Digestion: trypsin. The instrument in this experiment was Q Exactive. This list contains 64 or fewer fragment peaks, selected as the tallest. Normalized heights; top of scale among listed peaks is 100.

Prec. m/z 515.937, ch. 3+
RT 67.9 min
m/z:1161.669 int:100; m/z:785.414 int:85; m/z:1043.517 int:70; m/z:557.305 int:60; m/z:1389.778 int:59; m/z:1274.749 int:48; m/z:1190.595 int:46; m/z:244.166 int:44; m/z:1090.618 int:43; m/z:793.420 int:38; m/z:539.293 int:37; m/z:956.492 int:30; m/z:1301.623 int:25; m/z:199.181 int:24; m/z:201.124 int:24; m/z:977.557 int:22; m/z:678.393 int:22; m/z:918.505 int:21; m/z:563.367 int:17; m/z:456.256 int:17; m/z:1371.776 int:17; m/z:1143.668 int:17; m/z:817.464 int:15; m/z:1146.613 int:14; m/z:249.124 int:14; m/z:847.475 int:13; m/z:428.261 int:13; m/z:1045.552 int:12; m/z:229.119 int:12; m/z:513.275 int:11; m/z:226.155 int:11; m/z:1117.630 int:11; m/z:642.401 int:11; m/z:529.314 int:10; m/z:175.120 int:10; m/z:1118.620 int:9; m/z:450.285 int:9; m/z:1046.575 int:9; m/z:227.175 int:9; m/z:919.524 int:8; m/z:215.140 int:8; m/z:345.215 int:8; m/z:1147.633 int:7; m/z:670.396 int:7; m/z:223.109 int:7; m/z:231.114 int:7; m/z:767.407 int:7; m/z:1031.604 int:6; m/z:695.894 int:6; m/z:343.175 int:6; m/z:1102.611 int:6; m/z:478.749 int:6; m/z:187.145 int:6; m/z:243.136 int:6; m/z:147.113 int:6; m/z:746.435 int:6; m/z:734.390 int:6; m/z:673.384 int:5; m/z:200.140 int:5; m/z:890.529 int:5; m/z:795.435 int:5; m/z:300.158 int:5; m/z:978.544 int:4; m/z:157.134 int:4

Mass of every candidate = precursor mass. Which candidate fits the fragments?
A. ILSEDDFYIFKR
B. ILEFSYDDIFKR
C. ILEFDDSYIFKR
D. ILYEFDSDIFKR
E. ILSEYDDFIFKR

Result: B, ILEFSYDDIFKR. Number of matched b and y ions: 4 for A, 10 for B, 6 for C, 5 for D and 4 for E.

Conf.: 99%
Identified fragments: 175.120 = y1, 199.181 = a2, 227.175 = b2, 450.285 = y3, 478.749 = y7^2, 563.367 = y4, 678.393 = y5, 793.420 = y6, 956.492 = y7, 1043.517 = y8, 1190.595 = y9, 1301.623 = y10-H2O